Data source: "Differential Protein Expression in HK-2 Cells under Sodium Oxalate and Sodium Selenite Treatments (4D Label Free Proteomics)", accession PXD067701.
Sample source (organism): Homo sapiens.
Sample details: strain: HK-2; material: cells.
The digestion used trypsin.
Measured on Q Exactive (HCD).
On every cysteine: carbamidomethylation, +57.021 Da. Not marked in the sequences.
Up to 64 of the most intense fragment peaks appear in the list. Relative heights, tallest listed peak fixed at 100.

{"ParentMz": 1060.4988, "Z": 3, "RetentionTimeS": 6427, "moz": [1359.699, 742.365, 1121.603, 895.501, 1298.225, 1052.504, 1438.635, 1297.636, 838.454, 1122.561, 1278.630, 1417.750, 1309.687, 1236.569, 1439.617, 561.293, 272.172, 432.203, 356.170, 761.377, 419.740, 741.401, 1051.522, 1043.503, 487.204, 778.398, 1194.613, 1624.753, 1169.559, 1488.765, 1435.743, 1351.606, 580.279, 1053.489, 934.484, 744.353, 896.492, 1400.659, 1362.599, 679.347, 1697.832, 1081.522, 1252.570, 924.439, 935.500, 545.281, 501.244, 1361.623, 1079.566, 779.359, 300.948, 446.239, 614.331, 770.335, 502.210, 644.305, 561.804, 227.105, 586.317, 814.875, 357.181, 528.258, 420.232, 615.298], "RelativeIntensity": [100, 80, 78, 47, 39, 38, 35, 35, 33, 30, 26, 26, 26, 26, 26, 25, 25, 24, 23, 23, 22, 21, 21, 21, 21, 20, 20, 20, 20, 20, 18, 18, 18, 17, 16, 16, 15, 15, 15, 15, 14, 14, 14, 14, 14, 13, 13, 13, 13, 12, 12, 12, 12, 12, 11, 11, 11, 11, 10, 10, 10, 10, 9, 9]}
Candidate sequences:
1) SYLHLFYEDCAGTALSDDPEGPPVLCPR (very likely)
Elemental formula: C140H207N35O46S2; Calculated monoisotopic mass: 3178.4376 Da; Mass error: +11.6 ppm; Backbone bonds with an ion: 12 of 27; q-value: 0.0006; Species: Homo sapiens; Residues the ladder does not order: S1-H4, F6-Y7, D9-L15, P19-G21, P23-V24, P27-R28
Ions assigned: y2+ (272.172), y7++ (419.740), y3+ (432.203), b4+ (501.244), y4-NH3+ (528.258), y4+ (545.281), y10++ (561.293), b5+ (614.331), y6+ (741.401), b13-H2O++ (770.335), y7+ (838.454), b7+ (924.439), b8+ (1053.489), y12+ (1351.606), y13+ (1438.635)